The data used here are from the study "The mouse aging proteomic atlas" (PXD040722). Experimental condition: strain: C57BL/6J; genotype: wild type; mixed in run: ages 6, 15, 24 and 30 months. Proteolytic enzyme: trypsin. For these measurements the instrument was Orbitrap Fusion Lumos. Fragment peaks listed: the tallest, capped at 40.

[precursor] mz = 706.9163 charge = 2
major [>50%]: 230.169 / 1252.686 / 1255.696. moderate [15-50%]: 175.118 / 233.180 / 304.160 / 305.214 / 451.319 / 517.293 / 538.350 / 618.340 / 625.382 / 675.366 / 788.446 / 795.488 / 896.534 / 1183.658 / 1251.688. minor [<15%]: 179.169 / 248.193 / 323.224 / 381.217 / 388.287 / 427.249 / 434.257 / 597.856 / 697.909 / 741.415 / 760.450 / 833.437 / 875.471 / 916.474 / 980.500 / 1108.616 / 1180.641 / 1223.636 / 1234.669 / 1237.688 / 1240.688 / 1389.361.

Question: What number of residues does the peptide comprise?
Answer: It contains 8 residues.

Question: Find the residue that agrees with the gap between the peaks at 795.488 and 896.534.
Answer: The gap comes to 101.046. The residue that fits is threonine (T), residue mass 101.048.

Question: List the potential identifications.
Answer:
1. (tmtpro)-PDTGISSK(tmtpro) (99%)

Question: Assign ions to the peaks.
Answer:
305.214,whole tag
451.319,y1
517.293,b2
538.350,y2
618.340,b3
625.382,y3
675.366,b4
697.909,precursor-H2O^2
760.450,a5
788.446,b5
795.488,y5
875.471,b6
896.534,y6

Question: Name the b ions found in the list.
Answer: b2, b3, b4, b5 and b6.

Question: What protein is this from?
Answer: H2B.U histone 2 (H2bu2, Q9D2U9), residues 51 to 58 (not unique: other genes encoding it, 16).

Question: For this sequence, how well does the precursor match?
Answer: The computed m/z is 706.9157; the error is therefore +0.9 ppm.

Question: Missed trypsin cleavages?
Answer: None.